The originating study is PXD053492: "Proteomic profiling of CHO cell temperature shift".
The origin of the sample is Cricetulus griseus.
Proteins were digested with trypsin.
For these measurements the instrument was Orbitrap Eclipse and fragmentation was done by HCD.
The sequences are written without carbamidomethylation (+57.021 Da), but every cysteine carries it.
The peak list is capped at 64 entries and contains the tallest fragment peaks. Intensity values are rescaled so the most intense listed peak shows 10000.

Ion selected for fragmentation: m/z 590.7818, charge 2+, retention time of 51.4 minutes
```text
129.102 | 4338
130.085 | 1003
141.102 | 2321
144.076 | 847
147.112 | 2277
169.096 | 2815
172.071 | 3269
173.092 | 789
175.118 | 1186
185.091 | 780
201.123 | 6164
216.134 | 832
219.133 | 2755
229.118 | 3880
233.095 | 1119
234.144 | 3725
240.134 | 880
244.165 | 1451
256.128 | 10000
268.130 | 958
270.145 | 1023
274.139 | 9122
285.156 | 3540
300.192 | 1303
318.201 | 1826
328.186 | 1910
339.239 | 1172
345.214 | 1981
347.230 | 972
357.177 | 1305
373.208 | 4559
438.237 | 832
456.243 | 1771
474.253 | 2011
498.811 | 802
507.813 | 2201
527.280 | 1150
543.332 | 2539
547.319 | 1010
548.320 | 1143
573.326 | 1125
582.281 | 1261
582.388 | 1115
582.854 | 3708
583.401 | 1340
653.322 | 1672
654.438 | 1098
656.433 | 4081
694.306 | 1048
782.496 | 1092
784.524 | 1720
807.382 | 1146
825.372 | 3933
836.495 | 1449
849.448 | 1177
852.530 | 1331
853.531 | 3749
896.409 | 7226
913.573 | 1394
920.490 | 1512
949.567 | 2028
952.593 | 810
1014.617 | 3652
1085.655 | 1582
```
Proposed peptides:
* NGLAGDTETFR [99%]
Elemental formula: C49H77N15O19
Error: -2.5 ppm
Matched intensity: 16%
Cleavages seen: 5 of 10
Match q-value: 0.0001
Measured neutral mass: 1179.549 Da
Identified fragments: 175.118: y1, 653.322: y5, 825.372: y7, 896.409: y8, 172.071: b2, 285.156: b3, 268.130: b3-NH3, 144.076: a2